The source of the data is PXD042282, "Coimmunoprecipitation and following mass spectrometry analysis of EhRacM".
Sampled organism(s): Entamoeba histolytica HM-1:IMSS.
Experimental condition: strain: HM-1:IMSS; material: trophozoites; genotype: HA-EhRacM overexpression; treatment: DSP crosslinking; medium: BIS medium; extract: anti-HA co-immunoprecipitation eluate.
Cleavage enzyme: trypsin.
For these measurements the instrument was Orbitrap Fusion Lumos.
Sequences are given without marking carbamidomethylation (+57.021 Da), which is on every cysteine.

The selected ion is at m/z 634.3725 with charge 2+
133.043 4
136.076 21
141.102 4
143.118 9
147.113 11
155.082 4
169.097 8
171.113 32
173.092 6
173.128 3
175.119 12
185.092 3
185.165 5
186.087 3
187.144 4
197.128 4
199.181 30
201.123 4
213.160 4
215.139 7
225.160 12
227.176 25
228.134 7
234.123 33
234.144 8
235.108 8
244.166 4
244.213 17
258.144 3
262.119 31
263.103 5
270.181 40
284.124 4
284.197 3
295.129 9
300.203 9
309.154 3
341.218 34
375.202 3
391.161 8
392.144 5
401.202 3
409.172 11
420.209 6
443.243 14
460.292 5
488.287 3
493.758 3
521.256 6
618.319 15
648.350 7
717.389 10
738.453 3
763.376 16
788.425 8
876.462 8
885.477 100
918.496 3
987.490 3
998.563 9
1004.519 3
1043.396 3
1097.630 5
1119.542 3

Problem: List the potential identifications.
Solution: VAVLPAVGSGIER
Posterior probability: 99%

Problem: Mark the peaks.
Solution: y1 = 175.119 | y6 = 618.319 | y7 = 717.389 | y8 = 788.425 | y9 = 885.477 | y9++ = 443.243 | y10 = 998.563 | y11 = 1097.630 | b2 = 171.113 | b3 = 270.181 | a2 = 143.118 | internal-AVG = 228.134 | internal-SGI = 258.144 | internal-AVL = 284.197

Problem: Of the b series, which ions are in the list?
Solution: b2 and b3.

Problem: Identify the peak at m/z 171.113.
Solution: The ion observed at m/z 171.113 is b2. It represents the first 2 residues (VA), charge 1+.

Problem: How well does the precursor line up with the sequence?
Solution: m/z calculated: 634.3721. Resulting error: +0.7 ppm.